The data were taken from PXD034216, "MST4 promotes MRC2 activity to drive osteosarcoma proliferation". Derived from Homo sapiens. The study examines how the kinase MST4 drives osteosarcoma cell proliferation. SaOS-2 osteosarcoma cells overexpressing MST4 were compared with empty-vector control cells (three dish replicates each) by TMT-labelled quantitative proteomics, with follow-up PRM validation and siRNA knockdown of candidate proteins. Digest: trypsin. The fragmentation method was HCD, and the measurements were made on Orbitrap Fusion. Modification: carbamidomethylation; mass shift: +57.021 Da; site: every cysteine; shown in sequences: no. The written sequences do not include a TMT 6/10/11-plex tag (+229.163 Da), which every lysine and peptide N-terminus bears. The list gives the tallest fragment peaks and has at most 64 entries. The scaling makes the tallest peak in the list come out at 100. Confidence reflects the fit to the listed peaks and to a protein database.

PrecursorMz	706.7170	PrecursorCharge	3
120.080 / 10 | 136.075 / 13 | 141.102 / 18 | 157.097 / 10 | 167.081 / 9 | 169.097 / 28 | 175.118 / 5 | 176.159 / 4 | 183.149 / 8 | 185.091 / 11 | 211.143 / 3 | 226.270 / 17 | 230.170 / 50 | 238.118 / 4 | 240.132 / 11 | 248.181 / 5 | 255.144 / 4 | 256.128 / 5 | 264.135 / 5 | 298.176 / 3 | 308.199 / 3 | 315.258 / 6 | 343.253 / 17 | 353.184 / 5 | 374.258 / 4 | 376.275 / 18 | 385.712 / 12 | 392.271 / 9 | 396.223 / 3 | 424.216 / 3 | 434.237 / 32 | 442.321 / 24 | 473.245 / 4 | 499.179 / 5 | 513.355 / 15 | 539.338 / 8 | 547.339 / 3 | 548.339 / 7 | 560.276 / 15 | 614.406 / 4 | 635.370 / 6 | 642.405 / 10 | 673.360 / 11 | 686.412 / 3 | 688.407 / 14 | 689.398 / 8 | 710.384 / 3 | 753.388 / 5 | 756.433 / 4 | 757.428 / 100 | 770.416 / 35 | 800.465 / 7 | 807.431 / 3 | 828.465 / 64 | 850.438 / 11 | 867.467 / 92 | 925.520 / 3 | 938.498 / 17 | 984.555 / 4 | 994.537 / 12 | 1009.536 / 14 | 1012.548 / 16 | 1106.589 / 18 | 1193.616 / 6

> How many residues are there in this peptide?
The peptide is 20 residues long.

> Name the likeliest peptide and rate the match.
LVAEDAPSPAAPPLSSGGPR, probability 0.99

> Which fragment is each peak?
141.10: internal AP-CO, 157.10: internal PS-CO, 167.08: internal PS-H2O, 169.10: internal AP, 175.12: y1, 183.15: internal PL-CO, 185.09: internal PS, 211.14: internal PL, 230.17: whole tag, 238.12: internal APS-H2O, 240.13: internal PAA, 255.14: y2-NH3, 256.13: internal APS, 298.18: internal PLS, 315.26: a1, 343.25: b1, 353.18: internal APSP, 385.71: y8(2+), 424.22: internal PSPAA, 434.24: y9(2+), 442.32: b2, 473.25: y5, 513.36: b3, 560.28: y6, 614.41: a4, 642.41: b4, 673.36: y7, 753.39: y8-NH3, 757.43: b5, 770.42: y8, 800.47: a6, 828.47: b6, 850.44: y9-NH3, 867.47: y9, 925.52: b7, 938.50: y10, 984.56: a8, 994.54: b8-H2O, 1009.54: y11, 1012.55: b8, 1106.59: y12, 1193.62: y13

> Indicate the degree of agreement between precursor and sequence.
We calculate m/z 706.7179, so the error is -1.3 ppm.